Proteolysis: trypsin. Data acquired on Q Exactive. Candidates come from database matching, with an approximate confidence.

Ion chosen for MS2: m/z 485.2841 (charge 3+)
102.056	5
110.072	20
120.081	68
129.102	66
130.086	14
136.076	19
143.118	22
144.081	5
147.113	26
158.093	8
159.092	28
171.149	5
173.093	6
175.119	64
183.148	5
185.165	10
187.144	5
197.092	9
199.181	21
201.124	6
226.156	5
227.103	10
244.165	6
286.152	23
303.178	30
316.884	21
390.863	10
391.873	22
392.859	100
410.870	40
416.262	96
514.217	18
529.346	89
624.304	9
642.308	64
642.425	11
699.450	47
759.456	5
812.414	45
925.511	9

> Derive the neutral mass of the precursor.
1452.830 Da [(m/z − 1.00728) × 3].

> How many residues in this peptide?
It has 13 residues.

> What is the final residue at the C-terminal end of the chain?
Arginine [R].

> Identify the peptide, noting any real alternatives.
{"KPEATDIGLLLQR": 0.99}

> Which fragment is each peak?
102.056 imm. E, 158.093 y1-NH3, 173.093 internal-AT, 175.119 y1, 226.156 b2, 227.103 internal-PE, 286.152 y2-NH3, 303.178 y2, 416.262 y3, 514.217 internal-PEATD, 529.346 y4, 624.304 b6-H2O, 642.308 b6, 642.425 y5, 699.450 y6, 812.414 b8, 925.511 b9